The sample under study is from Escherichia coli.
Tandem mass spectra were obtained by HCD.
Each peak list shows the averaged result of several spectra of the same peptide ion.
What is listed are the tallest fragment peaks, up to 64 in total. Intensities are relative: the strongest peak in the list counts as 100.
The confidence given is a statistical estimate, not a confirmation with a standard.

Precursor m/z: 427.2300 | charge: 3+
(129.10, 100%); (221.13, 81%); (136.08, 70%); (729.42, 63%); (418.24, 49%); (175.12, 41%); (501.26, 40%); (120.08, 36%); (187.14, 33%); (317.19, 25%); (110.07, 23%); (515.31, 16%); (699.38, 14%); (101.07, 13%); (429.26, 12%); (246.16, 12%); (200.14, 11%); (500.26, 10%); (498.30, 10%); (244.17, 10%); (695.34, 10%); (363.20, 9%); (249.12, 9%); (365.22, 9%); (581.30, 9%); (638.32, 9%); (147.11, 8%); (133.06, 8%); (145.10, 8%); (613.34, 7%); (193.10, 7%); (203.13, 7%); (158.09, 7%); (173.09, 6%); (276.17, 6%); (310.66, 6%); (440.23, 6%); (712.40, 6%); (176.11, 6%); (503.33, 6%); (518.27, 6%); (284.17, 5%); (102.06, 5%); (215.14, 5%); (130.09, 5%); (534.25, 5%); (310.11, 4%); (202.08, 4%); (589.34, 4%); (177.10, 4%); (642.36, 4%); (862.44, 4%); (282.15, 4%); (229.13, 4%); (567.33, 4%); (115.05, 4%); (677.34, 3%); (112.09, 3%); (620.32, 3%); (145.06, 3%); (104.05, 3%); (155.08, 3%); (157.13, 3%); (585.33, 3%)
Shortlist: {"KALGGASGGYTAAR": "99%"}
PTMs: none
Molecular formula: C54H90N18O18
Calculated monoisotopic mass: 1278.6680 Da
Intensity explained: 34%
Backbone bonds with an ion: 9 of 13
Source protein: 2-amino-3-ketobutyrate coenzyme A ligase (kbl, P0AB77)
Protein positions: 244-257
Order not shown by the fragments: K1-A2, L3-A6
Peak identities:
(129.10, 100%) = ?; (221.13, 81%) = ?; (136.08, 70%) = imm Y; (729.42, 63%) = ?; (418.24, 49%) = y_4; (175.12, 41%) = y_1; (501.26, 40%) = ?; (120.08, 36%) = ?; (187.14, 33%) = ?; (317.19, 25%) = y_3; (110.07, 23%) = ?; (515.31, 16%) = ?; (699.38, 14%) = b_9; (101.07, 13%) = ?; (429.26, 12%) = ?; (246.16, 12%) = y_2; (200.14, 11%) = b_2; (500.26, 10%) = ?; (498.30, 10%) = b_6; (244.17, 10%) = ?; (695.34, 10%) = y_7; (363.20, 9%) = ?; (249.12, 9%) = ?; (365.22, 9%) = ?; (581.30, 9%) = y_5; (638.32, 9%) = y_6; (147.11, 8%) = ?; (133.06, 8%) = ?; (145.10, 8%) = ?; (613.34, 7%) = ?; (193.10, 7%) = ?; (203.13, 7%) = ?; (158.09, 7%) = y_1-NH3; (173.09, 6%) = ?; (276.17, 6%) = ?; (310.66, 6%) = y_6-H2O^2; (440.23, 6%) = ?; (712.40, 6%) = ?; (176.11, 6%) = ?; (503.33, 6%) = ?; (518.27, 6%) = ?; (284.17, 5%) = b_7-H2O^2; (102.06, 5%) = ?; (215.14, 5%) = ?; (130.09, 5%) = ?; (534.25, 5%) = ?; (310.11, 4%) = ?; (202.08, 4%) = internal SGG; (589.34, 4%) = ?; (177.10, 4%) = ?; (642.36, 4%) = b_8; (862.44, 4%) = b_10; (282.15, 4%) = y_5-H2O^2; (229.13, 4%) = y_2-NH3; (567.33, 4%) = b_7-H2O; (115.05, 4%) = ?; (677.34, 3%) = y_7-H2O; (112.09, 3%) = imm R-NH3; (620.32, 3%) = y_6-H2O; (145.06, 3%) = ?; (104.05, 3%) = ?; (155.08, 3%) = ?; (157.13, 3%) = ?; (585.33, 3%) = b_7